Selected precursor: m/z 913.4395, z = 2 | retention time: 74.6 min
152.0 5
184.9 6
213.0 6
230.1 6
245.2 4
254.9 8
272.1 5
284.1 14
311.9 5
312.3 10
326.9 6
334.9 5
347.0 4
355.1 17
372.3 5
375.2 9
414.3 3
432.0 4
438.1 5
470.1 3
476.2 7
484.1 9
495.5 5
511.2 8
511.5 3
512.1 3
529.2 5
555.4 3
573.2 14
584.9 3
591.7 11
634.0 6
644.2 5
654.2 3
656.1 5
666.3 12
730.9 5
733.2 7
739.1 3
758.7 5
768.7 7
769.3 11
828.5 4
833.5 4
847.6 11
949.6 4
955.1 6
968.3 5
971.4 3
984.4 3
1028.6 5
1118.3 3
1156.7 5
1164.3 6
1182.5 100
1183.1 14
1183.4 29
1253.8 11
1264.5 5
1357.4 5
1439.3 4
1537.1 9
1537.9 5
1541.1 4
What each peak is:
m/z 414.3: y4
m/z 484.1: b5-H2O
m/z 511.2: y5
m/z 555.4: b6-H2O
m/z 573.2: b6
m/z 591.7: y12(2+)
m/z 644.2: b7
m/z 769.3: y16(2+)
m/z 828.5: a9
m/z 1028.6: b11
m/z 1182.5: y12
m/z 1253.8: y13
Peptide call: FAAPDAAPDATASEPAAPR
Reliability: highly likely
Runners-up: none
Molecular formula: C79H120N22O28; Intensity explained: 36%; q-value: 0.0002; Protein match: Citrate synthase (prpC2, Q0K8F3); Protein's organism: Cupriavidus necator; Measured neutral mass: 1824.864 Da; Stretches of unproven order: F1-A3, P4-A6, P8-T11, A12-E14, A16-R19

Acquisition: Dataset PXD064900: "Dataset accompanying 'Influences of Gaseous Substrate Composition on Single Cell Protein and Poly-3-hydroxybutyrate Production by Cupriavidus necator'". The sample was sourced from Cupriavidus necator H16. Sample conditions: strain: H16 (ATCC 17699); material: cell pellet; medium: defined minimal medium DSM 55 modified. The digest was prepared with trypsin. Data acquired on Orbitrap Fusion Lumos. Expect fragment mass errors of up to 0.5 m/z.